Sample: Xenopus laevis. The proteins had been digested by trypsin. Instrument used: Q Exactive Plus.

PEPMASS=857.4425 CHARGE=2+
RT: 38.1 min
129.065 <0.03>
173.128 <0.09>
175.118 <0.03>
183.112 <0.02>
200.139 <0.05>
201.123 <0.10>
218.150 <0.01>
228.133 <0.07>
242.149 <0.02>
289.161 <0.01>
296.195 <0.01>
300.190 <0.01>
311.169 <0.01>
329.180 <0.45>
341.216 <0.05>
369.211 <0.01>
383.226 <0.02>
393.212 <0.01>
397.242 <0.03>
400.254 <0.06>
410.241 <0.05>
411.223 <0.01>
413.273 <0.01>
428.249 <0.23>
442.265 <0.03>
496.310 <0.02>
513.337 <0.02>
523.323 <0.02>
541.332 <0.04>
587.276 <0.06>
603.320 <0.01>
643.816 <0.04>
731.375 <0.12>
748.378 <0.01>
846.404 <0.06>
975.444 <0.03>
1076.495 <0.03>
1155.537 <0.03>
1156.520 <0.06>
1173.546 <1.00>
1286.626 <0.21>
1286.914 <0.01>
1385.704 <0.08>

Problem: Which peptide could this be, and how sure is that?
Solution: SLQVLPTEDQSNLNR (99%)

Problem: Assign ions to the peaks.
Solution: 173.13 a2, 175.12 y1, 183.11 b2-H2O, 200.14 QV-CO internal, 201.12 b2, 228.13 QV internal, 242.15 LQ internal, 289.16 y2, 311.17 b3-H2O, 329.18 b3, 341.22 LQV internal, 400.25 a4, 410.24 b4-H2O, 411.22 b4-NH3, 428.25 b4, 513.34 a5, 523.32 b5-H2O, 541.33 b5, 587.28 y10²⁺, 603.32 y5, 643.82 y11²⁺, 731.38 y6, 748.38 y13-H2O²⁺, 846.40 y7, 975.44 y8, 1076.50 y9, 1155.54 y10-H2O, 1156.52 y10-NH3, 1173.55 y10, 1286.63 y11, 1385.70 y12

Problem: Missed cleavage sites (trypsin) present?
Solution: No missed cleavages.